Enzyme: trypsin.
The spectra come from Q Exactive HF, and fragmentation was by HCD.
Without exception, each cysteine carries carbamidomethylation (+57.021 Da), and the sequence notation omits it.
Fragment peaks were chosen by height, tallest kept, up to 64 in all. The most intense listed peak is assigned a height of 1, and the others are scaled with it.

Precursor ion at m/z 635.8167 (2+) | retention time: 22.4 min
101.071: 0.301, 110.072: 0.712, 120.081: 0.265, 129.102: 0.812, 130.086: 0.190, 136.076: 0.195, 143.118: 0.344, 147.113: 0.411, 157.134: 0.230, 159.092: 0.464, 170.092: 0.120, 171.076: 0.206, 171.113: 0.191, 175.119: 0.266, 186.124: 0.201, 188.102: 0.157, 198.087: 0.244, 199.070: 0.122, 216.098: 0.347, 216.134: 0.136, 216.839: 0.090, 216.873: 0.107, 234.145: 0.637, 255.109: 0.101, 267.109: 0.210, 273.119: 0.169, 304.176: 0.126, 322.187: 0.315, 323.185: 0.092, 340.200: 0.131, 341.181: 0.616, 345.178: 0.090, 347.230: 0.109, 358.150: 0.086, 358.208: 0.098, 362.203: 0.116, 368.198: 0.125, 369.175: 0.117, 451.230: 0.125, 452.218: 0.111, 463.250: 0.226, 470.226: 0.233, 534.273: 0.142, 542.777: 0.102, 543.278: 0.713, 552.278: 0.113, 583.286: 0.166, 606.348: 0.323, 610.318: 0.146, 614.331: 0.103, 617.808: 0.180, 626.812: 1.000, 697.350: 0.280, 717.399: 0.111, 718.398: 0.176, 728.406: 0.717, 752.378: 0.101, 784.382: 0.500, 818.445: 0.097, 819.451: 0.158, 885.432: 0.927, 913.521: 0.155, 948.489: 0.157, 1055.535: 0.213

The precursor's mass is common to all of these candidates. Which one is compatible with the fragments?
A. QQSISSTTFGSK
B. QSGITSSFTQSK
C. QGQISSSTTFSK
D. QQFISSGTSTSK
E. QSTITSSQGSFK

Candidate B: QSGITSSFTQSK.

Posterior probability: 0.99
Fragment annotation: 101.071 (a1) | 120.081 (immonium F) | 129.102 (y1-H2O) | 130.086 (y1-NH3) | 143.118 (internal GI-CO) | 147.113 (y1) | 171.113 (internal GI) | 188.102 (a2) | 198.087 (b2-H2O) | 199.070 (b2-NH3) | 216.098 (b2) | 216.134 (y2-H2O) | 234.145 (y2) | 255.109 (b3-H2O) | 273.119 (b3) | 345.178 (y3-NH3) | 362.203 (y3) | 369.175 (b4-NH3) | 463.250 (y4) | 470.226 (b5-NH3) | 610.318 (y5) | 626.812 (p-H2O 2+) | 697.350 (y6) | 784.382 (y7) | 885.432 (y8) | 1055.535 (y10)
Apparently also in the isolation window: AIHETPCIISK (2+), giving 322.187 (b3) | 347.230 (y3) | 451.230 (b4) | 552.278 (b5) | 717.399 (y6) | 818.445 (y7)